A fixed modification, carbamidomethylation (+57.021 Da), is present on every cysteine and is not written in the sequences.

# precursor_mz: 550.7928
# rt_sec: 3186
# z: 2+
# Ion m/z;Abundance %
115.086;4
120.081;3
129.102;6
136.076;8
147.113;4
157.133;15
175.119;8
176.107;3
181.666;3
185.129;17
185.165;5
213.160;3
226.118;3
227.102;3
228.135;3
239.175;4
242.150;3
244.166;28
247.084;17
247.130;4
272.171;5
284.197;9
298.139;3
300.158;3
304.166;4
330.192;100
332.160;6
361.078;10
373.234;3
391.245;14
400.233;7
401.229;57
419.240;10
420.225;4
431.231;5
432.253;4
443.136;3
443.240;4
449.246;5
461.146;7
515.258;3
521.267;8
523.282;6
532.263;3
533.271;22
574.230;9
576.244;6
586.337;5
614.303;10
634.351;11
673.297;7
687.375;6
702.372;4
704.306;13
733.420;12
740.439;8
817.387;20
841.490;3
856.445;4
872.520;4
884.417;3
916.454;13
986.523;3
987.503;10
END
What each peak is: {"y2": 244.17, "y7": 817.39, "b2": 185.13, "a2": 157.13, "y6": 704.31, "y8": 916.45, "y9": 987.50, "b3": 284.20, "internal QCGD": 461.15, "y5": 576.24, "y1-H2O": 129.10, "y1": 147.11}
Peptide: LAVLQCGDPK
P(correct): 0.99
Theoretical neutral mass: 1099.5696 Da; Precursor error: +1.3 ppm; Bonds covered: 7 of 9; Taxon: Mycobacterium tuberculosis; Neutral mass: 1099.571 Da; Order taken from the database: C6-D8

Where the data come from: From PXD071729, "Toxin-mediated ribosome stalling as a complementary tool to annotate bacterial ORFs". Material from Mycobacterium tuberculosis H37Rv was analysed. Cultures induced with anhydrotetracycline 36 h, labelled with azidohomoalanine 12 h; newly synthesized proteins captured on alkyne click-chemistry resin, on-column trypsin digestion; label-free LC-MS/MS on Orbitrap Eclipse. Enzyme used for proteolysis: trypsin. MS/MS acquired on Orbitrap Eclipse.